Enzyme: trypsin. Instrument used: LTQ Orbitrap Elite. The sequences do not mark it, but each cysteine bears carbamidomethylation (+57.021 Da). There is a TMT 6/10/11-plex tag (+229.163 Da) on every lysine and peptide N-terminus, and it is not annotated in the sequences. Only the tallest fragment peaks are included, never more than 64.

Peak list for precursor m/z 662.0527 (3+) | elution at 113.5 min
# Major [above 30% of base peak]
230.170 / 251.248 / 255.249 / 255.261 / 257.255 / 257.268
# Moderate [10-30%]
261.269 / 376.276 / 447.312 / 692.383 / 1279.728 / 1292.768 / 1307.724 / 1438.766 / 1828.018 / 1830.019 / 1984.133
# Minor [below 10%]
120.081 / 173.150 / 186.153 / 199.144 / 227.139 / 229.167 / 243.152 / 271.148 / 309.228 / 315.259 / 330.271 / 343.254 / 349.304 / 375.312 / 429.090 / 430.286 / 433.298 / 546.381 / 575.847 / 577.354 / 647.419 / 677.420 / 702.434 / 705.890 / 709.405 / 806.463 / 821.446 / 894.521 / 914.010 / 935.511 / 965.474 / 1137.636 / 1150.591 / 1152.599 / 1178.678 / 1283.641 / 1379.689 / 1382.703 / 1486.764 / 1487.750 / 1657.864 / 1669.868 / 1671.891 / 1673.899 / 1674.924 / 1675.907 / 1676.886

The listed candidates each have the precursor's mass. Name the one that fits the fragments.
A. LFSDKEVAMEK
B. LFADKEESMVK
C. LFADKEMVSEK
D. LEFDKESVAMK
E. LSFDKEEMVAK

E, peptide LSFDKEEMVAK. Matched b and y ions by option: 9 for A, 3 for B, 3 for C, 5 for D and 15 for E.

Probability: 0.99
Peaks accounted for: {"376.276": "y1", "447.312": "y2", "546.381": "y3", "677.420": "y4", "806.463": "y5", "935.511": "y6", "1292.768": "y7", "821.446": "y10(2+)", "343.254": "b1", "430.286": "b2", "577.354": "b3", "692.383": "b4", "1178.678": "b6", "1307.724": "b7", "1438.766": "b8", "315.259": "a1", "1279.728": "a7", "1984.133": "precursor", "120.081": "imm(F)", "230.170": "tag ion"}